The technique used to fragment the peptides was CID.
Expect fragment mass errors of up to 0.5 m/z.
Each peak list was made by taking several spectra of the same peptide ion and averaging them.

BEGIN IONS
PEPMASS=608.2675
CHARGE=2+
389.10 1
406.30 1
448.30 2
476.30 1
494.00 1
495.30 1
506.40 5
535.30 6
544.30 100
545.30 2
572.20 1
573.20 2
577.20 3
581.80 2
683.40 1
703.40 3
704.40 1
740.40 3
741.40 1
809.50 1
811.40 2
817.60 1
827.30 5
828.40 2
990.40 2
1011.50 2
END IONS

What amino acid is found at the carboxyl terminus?
Arginine, symbol R.

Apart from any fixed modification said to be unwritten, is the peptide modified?
No, nothing to report.

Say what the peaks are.
- 448.30: y4
- 535.30: y9-18(2+)
- 544.30: y9(2+)
- 577.20: y5

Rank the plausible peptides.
{"GAPYSYESADR": "very high"}

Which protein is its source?
Apolipoprotein N-acyltransferase (lnt, P23930), residues 322 to 332.

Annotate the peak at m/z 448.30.
The peak at m/z 448.30 belongs to y4, i.e. the last 4 residues (SADR), charge 1+.

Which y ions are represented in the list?
y4, y5 and y9.

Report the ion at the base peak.
m/z 544.30 is labelled y9(2+), which refers to the last 9 residues (PYSYESADR), charge 2+.